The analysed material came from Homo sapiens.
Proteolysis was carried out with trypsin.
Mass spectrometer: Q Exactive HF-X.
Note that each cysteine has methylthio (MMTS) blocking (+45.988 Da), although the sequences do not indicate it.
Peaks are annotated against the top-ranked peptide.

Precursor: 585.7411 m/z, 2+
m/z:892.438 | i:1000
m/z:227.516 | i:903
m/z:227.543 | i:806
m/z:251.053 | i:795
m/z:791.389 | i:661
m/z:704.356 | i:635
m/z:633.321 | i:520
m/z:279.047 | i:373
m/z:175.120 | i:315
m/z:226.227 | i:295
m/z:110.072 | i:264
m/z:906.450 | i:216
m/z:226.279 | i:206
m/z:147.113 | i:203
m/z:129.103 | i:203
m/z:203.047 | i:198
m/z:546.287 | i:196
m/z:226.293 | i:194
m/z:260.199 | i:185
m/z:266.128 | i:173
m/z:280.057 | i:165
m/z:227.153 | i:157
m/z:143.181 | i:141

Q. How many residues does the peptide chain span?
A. The peptide has 10 residues.

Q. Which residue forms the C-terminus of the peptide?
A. R = arginine.

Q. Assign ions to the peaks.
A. 175.120 = y1 +R, 546.287 = y4 +ELE, 633.321 = y5 +S, 704.356 = y6 +A, 791.389 = y7 +S, 892.438 = y8 +T, 279.047 = b2 +CE, 251.053 = a2

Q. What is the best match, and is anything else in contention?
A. CETSASELER - 0.99

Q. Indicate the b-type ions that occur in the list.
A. b2.